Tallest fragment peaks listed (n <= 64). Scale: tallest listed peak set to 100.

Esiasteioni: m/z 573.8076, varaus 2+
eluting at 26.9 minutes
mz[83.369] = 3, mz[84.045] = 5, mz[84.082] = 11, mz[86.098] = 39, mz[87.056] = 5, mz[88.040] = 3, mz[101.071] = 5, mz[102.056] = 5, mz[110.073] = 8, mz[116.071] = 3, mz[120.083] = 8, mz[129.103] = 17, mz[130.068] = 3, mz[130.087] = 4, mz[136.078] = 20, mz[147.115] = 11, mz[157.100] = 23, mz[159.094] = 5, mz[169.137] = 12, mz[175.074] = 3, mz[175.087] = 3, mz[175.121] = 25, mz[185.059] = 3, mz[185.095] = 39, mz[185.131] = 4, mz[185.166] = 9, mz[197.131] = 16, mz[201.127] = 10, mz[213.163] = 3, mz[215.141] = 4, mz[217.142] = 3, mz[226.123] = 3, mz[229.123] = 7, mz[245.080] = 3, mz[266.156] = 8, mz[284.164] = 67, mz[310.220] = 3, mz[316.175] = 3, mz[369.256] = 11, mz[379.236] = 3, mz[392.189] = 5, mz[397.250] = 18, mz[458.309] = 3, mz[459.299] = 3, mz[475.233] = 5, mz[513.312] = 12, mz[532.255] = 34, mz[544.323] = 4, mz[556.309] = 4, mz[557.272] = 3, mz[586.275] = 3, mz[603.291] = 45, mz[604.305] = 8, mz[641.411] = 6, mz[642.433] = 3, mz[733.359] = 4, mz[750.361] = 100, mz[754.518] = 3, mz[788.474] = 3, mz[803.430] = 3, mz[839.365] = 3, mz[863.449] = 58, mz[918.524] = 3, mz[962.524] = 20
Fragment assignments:
y7	750.361
b3	284.164
y8	863.449
y6	603.291
Imm-L/I	86.098
b2	185.095
y5	532.255
y1	175.121
a2	157.100
y9	962.524
b4	397.250
int. PV	197.131
int. PV-CO	169.137
a4	369.256
int. VI-CO	185.166
b3-H2O	266.156
Imm-F	120.083
Imm-Q	101.071
Imm-Q-NH3	84.045
y4	475.233
b5	544.323
Imm-D	88.040
int. VI	213.163
b4-H2O	379.236
Match: SPVIFAGGQDR
Conf.: high
Mods: none
Precursor error: +15.4 ppm
Explained intensity: 73%
Bond coverage: 7 of 10
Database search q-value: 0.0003
Species: Homo sapiens

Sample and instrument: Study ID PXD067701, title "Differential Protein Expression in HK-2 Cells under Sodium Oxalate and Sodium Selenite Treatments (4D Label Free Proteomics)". Species sampled: Homo sapiens. Sample conditions: strain: HK-2; material: cells; treatment: sodium oxalate. Digestion protease: trypsin. Peptides were fragmented with HCD and the spectra were recorded on Q Exactive.